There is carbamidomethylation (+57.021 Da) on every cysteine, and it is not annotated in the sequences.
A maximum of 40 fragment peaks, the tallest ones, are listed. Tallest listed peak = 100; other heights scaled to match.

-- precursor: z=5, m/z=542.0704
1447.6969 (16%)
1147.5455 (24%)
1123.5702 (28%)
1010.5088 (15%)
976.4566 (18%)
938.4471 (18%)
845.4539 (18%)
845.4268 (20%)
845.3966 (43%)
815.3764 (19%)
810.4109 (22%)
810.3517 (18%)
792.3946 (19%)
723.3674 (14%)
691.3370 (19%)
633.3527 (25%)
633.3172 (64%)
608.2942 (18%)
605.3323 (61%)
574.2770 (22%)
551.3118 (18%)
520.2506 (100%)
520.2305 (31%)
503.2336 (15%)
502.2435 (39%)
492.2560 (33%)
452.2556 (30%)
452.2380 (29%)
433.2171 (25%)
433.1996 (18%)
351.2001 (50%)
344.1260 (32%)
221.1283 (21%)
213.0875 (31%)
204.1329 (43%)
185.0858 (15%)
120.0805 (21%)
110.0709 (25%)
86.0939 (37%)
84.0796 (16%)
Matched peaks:
| m/z | ion |
|---|---|
| 204.1329 | y2+ +GK |
| 351.2001 | y3+ +F |
| 452.2556 | y4+ +T |
| 551.3118 | y5+ +V |
| 723.3674 | y7+ +GD |
| 810.4109 | y8+ +S |
| 1010.5088 | y10+ +TV |
| 433.2171 | b3+ +RFE |
| 520.2506 | b4+ +S |
| 845.4268 | b7+ +IPD |
| 976.4566 | b8+ +M |
| 792.3946 | b13++ |
| 502.2435 | b4-H2O+ |
| 503.2336 | b4-NH3+ |
| 492.2560 | a4+ |
| 213.0875 | int. PD |
| 344.1260 | int. PDM |
| 84.0796 | imm. K-NH3 |
| 86.0939 | imm. L/I |
| 110.0709 | imm. H |
| 120.0805 | imm. F |
Match: RFESIPDMLELDHLTVSGDVTFGK 0.99
PTMs: none; Elemental formula: C120H188N30O39S; Theoretical neutral mass: 2705.3371 Da; Explained intensity: 55%; Bonds covered: 12 of 23; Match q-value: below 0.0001; From protein: UTP--glucose-1-phosphate uridylyltransferase (UGP2, Q16851); Species: Homo sapiens; Measured neutral mass: 2705.316 Da; Order not shown by the fragments: R1-E3, I5-D7, L9-H13, T15-V16, G18-D19, G23-K24

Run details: Sample source (organism): Homo sapiens. Tryptic peptides from 4 µg cell lysate, injected onto 2 m monolithic silica C18 capillary column (100 µm i.d.), 8 h gradient at 500 nL/min, TripleTOF 5600. Sample conditions: material: induced pluripotent stem cells; strain: 32R1-P32. enzyme=trypsin. For these measurements the instrument was TripleTOF 5600.